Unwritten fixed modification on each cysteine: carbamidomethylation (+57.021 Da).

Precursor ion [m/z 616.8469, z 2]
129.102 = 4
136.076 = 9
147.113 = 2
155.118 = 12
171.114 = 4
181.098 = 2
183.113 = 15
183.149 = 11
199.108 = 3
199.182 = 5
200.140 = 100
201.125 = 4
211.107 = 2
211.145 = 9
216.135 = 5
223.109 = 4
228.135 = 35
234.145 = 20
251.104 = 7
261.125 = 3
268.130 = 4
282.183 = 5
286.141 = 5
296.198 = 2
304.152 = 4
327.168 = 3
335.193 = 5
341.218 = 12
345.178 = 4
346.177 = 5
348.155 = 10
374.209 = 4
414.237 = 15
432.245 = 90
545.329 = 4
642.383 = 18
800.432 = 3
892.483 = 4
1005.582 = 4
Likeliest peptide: NLISYPIPTSK, 0.99
Modifications: none; Chemical formula: C57H93N13O17; Mass error: -1.6 ppm; Share of listed intensity explained: 90%; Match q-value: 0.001
Explained peaks:
| m/z | ion |
|---|---|
| 147.113 | y1 |
| 234.145 | y2 |
| 335.193 | y3 |
| 432.245 | y4 |
| 545.329 | y5 |
| 642.383 | y6 |
| 892.483 | y8 |
| 228.135 | b2 |
| 341.218 | b3 |
| 129.102 | y1-18 |
| 216.135 | y2-18 |
| 414.237 | y4-18 |
| 211.107 | b2-17 |
| 200.140 | a2 |
| 171.114 | internal PT-28 |
| 181.098 | internal PT-18 |
| 183.113 | internal IS-18 |
| 183.149 | internal PI-28 |
| 199.108 | internal PT |
| 201.125 | internal IS |
| 211.145 | internal PI |
| 223.109 | internal SY-28 |
| 251.104 | internal SY |
| 261.125 | internal YP |
| 268.130 | internal PTS-18 |
| 286.141 | internal PTS |
| 348.155 | internal SYP |
| 374.209 | internal YPI |
| 136.076 | immonium Y |

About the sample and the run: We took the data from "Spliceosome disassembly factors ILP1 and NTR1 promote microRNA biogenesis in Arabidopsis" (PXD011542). organism=Arabidopsis thaliana. Sample details: material: flowers; genotype: ILP1-GFP transgenic; treatment: pull-down with ILP1-GFP bait; extract: GFP-Trap immunoprecipitate. Peptides were generated by digestion with trypsin. Fragmentation by HCD; spectra measured on LTQ Orbitrap Elite.